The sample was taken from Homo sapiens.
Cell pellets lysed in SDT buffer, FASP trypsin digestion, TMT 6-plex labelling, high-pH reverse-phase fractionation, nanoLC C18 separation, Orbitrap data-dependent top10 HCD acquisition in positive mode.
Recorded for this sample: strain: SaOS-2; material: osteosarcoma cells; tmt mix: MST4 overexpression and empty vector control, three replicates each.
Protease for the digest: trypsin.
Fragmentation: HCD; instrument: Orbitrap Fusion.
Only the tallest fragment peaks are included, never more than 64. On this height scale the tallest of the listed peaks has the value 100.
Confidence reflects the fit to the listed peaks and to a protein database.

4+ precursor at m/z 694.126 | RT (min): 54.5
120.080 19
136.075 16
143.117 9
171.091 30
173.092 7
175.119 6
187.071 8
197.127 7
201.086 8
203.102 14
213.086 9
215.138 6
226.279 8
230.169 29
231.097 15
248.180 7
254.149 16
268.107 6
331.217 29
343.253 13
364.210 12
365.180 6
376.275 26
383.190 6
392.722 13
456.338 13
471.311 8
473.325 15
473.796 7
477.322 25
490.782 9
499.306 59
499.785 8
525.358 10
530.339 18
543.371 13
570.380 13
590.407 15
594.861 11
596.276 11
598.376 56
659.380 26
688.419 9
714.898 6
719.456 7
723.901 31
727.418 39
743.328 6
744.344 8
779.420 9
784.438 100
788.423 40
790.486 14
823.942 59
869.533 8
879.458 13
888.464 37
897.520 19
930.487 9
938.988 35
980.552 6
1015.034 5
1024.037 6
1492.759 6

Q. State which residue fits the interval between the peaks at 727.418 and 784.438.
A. That is a gap of 57.020, so it matches glycine (G) (residue mass 57.021).

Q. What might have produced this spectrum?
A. [+229.1629]-TPAVEGLTEAEEEELRAELTK[+229.1629] - 99%

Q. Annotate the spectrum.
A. b_6 = 784.438 | b_3 = 499.306 | y_12^2+ = 823.942 | b_4 = 598.376 | y_11^2+ = 788.423 | b_5 = 727.418 | y_13^2+ = 888.464 | y_14^2+ = 938.988 | y_10^2+ = 723.901 | cleaved tag = 230.169 | b_1 = 331.217 | y_9^2+ = 659.380 | y_1 = 376.275 | y_2 = 477.322 | b_7 = 897.520 | y_7^2+ = 530.339 | y_3 = 590.407 | internal TE = 231.097 | y_5 = 790.486 | internal TE-CO = 203.102 | y_13-H2O^2+ = 879.458 | a_4 = 570.380 | y_8^2+ = 594.861 | internal TE-H2O = 213.086 | y_11-H2O^2+ = 779.420 | a_7 = 869.533 | a_3 = 471.311 | internal EG = 187.071 | internal EA = 201.086 | y_4 = 719.456 | internal LT-H2O = 197.127 | y_6^2+ = 473.796 | internal EA-CO = 173.092 | b_8-H2O = 980.552 | y_10-H2O^2+ = 714.898 | y_16^2+ = 1024.037 | internal LT = 215.138 | y_16-H2O^2+ = 1015.034

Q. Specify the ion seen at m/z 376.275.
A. The m/z 376.275 peak is y_1, meaning the last residue (K), charge 1+.

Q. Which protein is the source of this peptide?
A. Tumor protein D54 (TPD52L2, O43399), residues 35 to 55.

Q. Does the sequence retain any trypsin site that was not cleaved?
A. Count: 1. Location: after R16.

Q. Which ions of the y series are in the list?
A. y1, y2, y3, y4, y5, y6, y7, y8, y9, y10, y11, y12, y13, y14 and y16.